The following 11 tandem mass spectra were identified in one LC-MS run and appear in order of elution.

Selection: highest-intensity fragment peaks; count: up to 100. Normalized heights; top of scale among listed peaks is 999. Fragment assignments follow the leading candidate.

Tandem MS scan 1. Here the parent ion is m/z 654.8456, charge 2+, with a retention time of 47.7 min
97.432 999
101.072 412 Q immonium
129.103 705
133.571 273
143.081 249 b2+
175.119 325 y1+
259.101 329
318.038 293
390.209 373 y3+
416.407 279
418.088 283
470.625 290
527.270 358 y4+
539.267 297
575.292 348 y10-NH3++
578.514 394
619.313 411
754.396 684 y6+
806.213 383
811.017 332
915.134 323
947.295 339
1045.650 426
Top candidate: AAQGNLVQHSQR
How sure: very strong, 99%

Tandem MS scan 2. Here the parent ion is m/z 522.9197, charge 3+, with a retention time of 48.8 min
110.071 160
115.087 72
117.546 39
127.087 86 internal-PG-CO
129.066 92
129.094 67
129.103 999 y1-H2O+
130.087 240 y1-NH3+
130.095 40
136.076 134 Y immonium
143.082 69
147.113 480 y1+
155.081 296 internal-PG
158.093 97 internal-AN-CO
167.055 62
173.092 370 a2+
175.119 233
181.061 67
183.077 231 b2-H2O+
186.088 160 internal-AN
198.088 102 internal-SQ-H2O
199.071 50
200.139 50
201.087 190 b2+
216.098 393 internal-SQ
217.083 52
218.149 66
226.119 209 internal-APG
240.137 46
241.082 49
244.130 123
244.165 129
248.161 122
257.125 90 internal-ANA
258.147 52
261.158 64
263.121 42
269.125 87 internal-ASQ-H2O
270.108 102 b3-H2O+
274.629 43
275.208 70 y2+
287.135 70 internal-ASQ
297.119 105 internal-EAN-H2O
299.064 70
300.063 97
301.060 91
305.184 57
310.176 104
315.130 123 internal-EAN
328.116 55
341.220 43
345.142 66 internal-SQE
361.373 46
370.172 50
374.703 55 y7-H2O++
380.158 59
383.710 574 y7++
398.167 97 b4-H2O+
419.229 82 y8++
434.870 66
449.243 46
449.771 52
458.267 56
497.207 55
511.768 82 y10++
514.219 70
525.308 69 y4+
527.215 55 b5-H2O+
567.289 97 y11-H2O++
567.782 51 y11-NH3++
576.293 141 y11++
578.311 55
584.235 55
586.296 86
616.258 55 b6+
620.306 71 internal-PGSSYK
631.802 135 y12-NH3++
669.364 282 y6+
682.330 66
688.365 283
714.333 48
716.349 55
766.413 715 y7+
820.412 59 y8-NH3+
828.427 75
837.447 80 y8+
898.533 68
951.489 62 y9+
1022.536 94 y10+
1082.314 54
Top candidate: EASQEANAPGSSYKK
How sure: very strong, 99%

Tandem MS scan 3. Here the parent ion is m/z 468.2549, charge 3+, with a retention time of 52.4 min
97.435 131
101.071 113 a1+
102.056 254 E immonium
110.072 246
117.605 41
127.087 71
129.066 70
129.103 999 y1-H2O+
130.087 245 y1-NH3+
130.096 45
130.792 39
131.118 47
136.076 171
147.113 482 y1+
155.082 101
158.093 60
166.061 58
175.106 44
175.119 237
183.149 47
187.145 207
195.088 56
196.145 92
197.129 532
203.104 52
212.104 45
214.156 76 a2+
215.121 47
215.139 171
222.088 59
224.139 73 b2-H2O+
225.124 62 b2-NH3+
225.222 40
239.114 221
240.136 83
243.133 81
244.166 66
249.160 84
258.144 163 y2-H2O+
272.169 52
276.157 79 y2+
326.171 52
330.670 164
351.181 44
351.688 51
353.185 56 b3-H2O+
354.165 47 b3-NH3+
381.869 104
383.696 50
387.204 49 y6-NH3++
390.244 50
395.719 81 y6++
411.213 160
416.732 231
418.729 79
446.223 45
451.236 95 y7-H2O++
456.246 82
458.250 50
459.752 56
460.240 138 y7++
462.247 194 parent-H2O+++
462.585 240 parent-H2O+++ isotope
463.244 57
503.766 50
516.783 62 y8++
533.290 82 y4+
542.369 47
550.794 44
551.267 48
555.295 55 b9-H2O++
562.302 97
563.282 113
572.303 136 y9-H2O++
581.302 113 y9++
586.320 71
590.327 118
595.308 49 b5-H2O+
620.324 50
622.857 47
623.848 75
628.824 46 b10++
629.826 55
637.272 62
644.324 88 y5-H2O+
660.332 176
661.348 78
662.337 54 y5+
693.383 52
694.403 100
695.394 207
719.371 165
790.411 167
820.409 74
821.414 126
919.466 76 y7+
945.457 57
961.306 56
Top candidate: QLEIEKEEKEK
How sure: very strong, 99%

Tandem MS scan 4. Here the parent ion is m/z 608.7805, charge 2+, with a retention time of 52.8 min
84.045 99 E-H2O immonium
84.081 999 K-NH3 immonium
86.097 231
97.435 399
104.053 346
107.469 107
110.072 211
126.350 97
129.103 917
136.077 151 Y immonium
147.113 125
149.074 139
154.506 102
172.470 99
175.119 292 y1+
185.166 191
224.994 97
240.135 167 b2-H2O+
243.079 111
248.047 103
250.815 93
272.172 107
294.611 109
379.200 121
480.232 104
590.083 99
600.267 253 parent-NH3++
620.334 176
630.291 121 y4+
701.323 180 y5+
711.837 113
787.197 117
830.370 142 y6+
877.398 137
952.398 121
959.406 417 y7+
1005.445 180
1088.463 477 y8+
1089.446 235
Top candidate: KEEEAYYER
How sure: very strong, 99%

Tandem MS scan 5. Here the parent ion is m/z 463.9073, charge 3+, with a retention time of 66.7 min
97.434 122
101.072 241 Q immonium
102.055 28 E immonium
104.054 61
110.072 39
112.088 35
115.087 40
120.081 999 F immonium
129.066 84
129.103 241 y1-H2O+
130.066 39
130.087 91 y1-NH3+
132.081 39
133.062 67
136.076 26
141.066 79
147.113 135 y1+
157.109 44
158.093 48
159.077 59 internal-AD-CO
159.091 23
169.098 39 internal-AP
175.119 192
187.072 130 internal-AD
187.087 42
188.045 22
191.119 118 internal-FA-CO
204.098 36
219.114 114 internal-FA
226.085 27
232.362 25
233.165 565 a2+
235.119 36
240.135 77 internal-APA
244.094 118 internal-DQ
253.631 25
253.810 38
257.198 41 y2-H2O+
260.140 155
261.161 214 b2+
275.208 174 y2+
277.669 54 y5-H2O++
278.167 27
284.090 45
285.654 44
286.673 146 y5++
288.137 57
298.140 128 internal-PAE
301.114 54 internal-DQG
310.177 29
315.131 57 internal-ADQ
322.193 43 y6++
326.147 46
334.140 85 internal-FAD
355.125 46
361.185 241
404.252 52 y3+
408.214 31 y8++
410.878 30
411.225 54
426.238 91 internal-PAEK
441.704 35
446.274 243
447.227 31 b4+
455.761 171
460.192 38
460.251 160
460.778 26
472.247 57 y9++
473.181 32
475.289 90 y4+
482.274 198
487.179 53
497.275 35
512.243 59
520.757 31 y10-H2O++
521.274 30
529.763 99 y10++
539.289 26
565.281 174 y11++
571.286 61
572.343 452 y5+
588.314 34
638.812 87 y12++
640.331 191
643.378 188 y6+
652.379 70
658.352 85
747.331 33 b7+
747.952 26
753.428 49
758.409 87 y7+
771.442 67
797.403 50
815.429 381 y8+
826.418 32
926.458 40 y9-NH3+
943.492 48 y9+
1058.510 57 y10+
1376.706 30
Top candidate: LFADQGDAPAEKK
How sure: very strong, 99%
Likely co-fragmented peptide: RLPDGLTR/2 at m/z 464.28, with y1+ 175.12, y4+ 446.27, b4+ 482.27, b6+ 652.38, y6+ 658.35, b7+ 753.43, y7+ 771.44

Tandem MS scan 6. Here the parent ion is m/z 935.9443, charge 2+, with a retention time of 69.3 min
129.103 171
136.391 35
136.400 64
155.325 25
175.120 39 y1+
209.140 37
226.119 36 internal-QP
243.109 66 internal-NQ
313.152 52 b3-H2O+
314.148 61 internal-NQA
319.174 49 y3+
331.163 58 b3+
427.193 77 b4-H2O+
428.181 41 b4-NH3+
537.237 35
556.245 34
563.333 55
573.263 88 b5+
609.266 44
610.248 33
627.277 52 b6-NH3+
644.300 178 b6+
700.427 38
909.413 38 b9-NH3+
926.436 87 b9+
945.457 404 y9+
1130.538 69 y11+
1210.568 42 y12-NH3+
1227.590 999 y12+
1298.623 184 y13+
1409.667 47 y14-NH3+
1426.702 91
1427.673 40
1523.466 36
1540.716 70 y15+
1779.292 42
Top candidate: DSKNQAPGQPGASQWGSR
How sure: strong, 90%

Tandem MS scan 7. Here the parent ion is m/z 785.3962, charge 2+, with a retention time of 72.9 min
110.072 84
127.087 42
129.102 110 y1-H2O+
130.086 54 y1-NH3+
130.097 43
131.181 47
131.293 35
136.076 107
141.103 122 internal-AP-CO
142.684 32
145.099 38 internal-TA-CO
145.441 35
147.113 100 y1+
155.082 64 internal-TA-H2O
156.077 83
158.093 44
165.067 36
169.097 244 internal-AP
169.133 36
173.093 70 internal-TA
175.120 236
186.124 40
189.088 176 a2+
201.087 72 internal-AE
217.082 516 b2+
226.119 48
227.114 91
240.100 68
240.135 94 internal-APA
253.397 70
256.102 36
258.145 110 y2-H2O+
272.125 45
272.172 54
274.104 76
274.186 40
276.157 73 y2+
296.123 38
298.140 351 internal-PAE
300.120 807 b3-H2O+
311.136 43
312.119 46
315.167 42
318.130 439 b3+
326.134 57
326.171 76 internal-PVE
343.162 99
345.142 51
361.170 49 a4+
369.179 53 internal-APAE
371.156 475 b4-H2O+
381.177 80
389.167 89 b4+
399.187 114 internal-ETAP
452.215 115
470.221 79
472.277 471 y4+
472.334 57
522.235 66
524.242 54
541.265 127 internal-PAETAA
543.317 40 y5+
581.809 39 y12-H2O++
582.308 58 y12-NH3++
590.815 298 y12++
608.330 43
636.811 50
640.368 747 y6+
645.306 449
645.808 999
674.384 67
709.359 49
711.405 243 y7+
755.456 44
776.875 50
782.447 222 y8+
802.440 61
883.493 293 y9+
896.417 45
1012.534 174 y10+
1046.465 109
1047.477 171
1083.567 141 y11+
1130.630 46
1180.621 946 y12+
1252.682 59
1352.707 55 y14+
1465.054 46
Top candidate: SETAPAETAAPAPVEK picked at isotope +1
How sure: strong, 90%

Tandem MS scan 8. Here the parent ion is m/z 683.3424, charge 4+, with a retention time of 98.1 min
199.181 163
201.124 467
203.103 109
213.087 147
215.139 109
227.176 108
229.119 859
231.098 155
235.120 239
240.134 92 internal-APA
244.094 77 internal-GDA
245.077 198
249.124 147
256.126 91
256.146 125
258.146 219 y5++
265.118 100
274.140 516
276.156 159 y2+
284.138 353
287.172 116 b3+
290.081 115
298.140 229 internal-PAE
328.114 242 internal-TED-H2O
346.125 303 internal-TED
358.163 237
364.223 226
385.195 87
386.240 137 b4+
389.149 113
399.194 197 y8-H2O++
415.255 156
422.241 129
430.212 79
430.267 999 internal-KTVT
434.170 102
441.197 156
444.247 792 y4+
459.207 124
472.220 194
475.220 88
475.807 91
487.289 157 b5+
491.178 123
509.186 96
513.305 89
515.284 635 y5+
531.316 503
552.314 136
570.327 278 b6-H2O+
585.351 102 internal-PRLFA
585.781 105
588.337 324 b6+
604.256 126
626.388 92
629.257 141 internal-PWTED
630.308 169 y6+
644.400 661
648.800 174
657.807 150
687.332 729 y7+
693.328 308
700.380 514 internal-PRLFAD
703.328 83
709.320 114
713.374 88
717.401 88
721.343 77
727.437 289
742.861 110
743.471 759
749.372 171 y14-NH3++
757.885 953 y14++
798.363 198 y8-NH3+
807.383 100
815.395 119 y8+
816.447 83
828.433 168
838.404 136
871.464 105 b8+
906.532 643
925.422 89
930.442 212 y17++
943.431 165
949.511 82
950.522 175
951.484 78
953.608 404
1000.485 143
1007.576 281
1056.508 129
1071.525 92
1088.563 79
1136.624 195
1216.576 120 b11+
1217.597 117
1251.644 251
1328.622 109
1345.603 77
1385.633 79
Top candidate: GKTVTTPWTEDPRLFADQGDAPAEK
How sure: very strong, 99%

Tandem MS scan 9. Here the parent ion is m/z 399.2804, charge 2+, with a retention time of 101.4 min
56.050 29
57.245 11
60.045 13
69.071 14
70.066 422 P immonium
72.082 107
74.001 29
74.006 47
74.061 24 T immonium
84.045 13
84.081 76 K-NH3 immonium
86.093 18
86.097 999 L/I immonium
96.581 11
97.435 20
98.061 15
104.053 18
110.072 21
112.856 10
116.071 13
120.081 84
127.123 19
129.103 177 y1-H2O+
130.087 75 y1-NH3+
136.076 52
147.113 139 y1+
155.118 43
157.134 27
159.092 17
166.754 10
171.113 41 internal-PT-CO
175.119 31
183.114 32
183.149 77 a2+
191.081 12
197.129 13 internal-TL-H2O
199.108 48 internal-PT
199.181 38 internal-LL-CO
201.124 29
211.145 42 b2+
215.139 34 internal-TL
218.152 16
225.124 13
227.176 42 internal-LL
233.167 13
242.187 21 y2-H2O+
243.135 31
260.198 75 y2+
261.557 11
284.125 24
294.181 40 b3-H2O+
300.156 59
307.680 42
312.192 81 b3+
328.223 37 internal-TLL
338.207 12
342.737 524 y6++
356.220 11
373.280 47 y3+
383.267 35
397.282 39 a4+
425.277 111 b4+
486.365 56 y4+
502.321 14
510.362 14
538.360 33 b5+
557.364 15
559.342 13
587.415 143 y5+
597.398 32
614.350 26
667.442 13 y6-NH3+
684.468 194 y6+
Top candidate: LPTLLLK
How sure: very strong, 98%

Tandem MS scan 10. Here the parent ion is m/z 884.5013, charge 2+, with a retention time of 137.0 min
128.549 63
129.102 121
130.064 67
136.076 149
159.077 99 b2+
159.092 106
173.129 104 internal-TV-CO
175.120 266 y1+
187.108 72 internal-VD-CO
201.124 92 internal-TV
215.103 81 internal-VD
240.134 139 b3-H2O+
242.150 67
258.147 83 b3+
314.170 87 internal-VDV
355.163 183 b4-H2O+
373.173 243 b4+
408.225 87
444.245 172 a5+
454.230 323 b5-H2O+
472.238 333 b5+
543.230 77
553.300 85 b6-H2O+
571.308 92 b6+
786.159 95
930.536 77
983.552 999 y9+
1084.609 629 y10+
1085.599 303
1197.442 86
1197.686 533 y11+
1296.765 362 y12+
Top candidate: GTVDVVLTPLVAEALDR
How sure: very strong, 99%

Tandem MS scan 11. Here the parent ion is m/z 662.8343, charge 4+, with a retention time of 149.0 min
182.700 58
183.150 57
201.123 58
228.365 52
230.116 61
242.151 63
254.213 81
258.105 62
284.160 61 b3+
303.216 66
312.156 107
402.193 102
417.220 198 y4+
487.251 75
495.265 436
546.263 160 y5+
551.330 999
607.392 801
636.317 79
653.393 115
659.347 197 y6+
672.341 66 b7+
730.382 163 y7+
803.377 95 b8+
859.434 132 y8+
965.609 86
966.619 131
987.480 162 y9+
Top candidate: PSVLGSMMVASTSAAASLQEALENAGR
How sure: strong, 90%

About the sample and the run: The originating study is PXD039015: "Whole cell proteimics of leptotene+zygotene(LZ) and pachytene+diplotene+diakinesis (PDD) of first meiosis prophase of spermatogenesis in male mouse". organism=Mus musculus. The protease used was trypsin. Which instrument and fragmentation? Q Exactive Plus and HCD.